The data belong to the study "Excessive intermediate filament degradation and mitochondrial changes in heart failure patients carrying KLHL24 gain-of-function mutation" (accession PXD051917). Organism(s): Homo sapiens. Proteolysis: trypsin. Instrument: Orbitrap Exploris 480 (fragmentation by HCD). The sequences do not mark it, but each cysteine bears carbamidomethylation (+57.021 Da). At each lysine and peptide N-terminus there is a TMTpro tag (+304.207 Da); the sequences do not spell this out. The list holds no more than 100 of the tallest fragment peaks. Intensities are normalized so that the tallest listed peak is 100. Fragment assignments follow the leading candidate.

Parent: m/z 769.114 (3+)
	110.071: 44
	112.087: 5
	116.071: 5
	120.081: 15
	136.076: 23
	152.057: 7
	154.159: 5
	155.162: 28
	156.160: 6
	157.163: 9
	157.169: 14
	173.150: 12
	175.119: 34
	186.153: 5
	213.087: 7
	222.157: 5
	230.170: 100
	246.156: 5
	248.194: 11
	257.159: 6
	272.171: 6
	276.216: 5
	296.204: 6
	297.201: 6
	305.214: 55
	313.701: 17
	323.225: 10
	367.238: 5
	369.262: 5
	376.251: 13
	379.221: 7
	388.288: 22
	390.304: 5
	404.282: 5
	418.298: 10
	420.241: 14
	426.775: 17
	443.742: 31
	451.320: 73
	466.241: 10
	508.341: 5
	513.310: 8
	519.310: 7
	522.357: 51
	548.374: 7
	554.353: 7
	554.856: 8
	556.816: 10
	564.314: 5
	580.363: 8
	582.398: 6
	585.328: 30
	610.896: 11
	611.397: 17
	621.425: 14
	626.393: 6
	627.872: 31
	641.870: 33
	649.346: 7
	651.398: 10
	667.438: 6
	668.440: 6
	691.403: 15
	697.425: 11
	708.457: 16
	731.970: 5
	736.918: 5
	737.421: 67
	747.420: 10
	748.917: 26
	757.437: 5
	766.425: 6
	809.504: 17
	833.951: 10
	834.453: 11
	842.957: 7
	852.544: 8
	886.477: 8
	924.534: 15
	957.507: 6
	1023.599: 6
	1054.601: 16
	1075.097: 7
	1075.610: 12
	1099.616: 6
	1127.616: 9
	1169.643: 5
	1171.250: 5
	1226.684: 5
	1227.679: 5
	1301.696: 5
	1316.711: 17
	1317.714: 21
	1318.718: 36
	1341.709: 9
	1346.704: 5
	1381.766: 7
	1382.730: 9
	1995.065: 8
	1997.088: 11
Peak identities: 451.320 y1, 305.214 cleaved tag, 522.357 y2, 641.870 b6²⁺, 585.328 b5²⁺, 748.917 b8²⁺, 809.504 y5, 426.775 b2²⁺, 708.457 y4, 924.534 y6, 691.403 b7²⁺, 621.425 y3, 834.453 b10-H2O²⁺+i, 833.951 b10-H2O²⁺, 556.816 b4²⁺, 852.544 b2, 842.957 b10²⁺, 1023.599 y7, 1169.643 b5, 369.262 b1²⁺
Suggested sequence: KDMEGLVDTSVAK
P(correct): 99%
Could also be: n/a
Theoretical neutral mass: 2304.3181 Da
Backbone bonds with an ion: 11 of 12
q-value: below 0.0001
Taxon: Homo sapiens
Observed mass: 2304.320 Da
Residues the ladder does not order: M3-E4